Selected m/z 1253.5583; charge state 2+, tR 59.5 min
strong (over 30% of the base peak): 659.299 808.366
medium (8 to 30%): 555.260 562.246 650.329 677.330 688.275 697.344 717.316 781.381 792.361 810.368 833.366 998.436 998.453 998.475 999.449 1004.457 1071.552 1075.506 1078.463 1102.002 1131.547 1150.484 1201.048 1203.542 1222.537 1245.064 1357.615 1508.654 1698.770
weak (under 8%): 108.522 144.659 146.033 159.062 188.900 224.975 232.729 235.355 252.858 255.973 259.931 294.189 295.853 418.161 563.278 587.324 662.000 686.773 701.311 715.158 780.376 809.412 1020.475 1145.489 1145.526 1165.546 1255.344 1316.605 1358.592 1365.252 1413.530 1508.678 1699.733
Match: LYQSAGGMPGGMPGGFPGGGAPPSGGASS (very likely, 90%)
Elemental formula: C107H160N30O36S2; Calculated monoisotopic mass: 2505.1053 Da; Error: -1.3 ppm; Share of listed intensity explained: 43%; Bond coverage: 8 of 28; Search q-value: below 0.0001; Specificity: one end was not made by the enzyme
Interpreted peaks: 562.25 -> y7, 563.28 -> b5, 659.30 -> y8, 677.33 -> b7, 780.38 -> a8, 808.37 -> b8, 998.45 -> y13, 1145.53 -> y14, 1150.48 -> b12, 1245.06 -> precursor-NH3^2+, 1508.68 -> b16, 1698.77 -> y21

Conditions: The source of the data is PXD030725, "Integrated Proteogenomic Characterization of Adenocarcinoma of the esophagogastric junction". Sample from Homo sapiens. Experimental condition: material: esophagogastric junction tissue. The proteins had been digested by trypsin. Acquired on autoflex.